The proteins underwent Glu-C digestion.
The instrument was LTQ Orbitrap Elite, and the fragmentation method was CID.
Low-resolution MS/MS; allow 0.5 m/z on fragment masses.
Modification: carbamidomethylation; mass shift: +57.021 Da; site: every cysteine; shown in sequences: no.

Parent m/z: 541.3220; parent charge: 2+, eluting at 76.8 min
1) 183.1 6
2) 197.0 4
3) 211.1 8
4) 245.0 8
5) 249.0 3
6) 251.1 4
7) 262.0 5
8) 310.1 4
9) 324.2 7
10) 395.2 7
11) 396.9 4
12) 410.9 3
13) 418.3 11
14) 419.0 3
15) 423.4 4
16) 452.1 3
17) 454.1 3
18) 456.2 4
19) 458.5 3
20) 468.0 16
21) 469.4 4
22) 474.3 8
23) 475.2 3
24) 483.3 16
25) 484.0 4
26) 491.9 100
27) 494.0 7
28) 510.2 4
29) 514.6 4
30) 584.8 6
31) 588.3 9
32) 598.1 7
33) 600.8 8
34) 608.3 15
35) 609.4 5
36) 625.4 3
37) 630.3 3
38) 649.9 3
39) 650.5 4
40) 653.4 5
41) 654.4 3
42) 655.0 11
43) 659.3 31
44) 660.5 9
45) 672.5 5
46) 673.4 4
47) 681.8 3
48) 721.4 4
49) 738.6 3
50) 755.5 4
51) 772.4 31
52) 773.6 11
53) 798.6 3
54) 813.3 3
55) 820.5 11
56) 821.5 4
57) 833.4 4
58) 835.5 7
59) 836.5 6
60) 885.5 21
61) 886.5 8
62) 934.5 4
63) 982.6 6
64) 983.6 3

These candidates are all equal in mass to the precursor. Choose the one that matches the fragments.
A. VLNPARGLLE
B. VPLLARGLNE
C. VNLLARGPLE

B, peptide VPLLARGLNE.

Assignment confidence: high, 99%
Peak labels:
- b2, 197.0
- y2-NH3, 245.0
- y2, 262.0
- b3, 310.1
- a4, 395.2
- b4, 423.4
- b9^2, 468.0
- y9^2, 491.9
- y5, 588.3
- b6, 650.5
- y6, 659.3
- y6+i, 660.5
- y7-NH3, 755.5
- y7, 772.4
- b8, 820.5
- b8+i, 821.5
- y8, 885.5
- y8+i, 886.5
- b9, 934.5
- y9, 982.6
- y9+i, 983.6